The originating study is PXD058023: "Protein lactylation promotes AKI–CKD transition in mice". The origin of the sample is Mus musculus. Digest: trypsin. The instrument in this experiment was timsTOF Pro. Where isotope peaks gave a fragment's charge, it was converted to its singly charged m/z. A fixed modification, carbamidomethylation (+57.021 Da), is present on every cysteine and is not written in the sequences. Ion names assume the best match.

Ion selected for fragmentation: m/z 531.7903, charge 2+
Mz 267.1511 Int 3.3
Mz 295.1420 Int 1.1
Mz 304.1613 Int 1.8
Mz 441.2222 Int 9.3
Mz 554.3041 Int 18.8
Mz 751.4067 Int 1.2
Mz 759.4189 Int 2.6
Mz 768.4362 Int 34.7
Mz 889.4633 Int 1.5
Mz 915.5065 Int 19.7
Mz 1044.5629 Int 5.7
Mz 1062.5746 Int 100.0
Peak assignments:
| m/z | ion |
|---|---|
| 267.1511 | a2 |
| 295.1420 | b2 |
| 304.1613 | y2 |
| 441.2222 | y3 |
| 554.3041 | y4 |
| 751.4067 | y5-NH3 |
| 759.4189 | b5 |
| 768.4362 | y5 |
| 915.5065 | y6 |
| 1062.5746 | p |
Assignment: FFK[+86.0368]LHER, probability 90%
PTMs: hydroxyisobutyrylation on K3 | Molecular formula: C51H75N13O12 | Precursor mass error: +0.2 ppm | Explained intensity: 96% | Bond coverage: 5 of 6 | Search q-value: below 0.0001 | Source protein: Coronin-1C (Coro1c, Q9WUM4) | Protein positions: 335-341 | Precursor neutral mass: 1061.566 Da